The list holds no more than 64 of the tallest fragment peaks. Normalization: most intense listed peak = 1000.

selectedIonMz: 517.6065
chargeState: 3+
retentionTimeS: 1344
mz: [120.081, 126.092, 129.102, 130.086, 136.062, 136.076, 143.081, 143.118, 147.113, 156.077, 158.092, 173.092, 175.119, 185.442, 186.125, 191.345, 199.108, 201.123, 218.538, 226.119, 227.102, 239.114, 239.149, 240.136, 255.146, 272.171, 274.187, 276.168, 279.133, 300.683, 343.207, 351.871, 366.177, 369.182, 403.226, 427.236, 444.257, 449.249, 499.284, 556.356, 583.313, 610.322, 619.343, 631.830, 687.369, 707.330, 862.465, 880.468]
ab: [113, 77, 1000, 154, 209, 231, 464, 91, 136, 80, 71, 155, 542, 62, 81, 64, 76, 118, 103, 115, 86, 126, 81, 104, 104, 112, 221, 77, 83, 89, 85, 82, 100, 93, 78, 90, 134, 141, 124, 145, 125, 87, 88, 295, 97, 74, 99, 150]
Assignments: {"175.119": "y1", "272.171": "y2", "343.207": "y3", "444.257": "y4", "300.683": "y5++", "449.249": "y8++", "427.236": "y11+++", "143.081": "b2", "158.092": "y1-NH3", "255.146": "y2-NH3", "880.468": "y8-NH3", "583.313": "y10-NH3++", "631.830": "y11-NH3++"}
Leading candidate: AAEPERPAERTAPR
Conf.: 0.99
Molecular formula: C64H107N23O22; Theoretical neutral mass: 1549.7961 Da; Mass error: +1.0 ppm; Explained intensity: 34%; Backbone bonds with an ion: 8 of 13; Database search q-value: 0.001; Residues the ladder does not order: P4-R6, P7-E9

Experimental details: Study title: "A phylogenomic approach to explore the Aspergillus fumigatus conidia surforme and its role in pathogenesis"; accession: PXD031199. Sample details: material: conidial surface peptides (trypsin shaving); medium: potato dextrose agar. Enzyme used for proteolysis: trypsin. What were the spectra measured on? Q Exactive HF.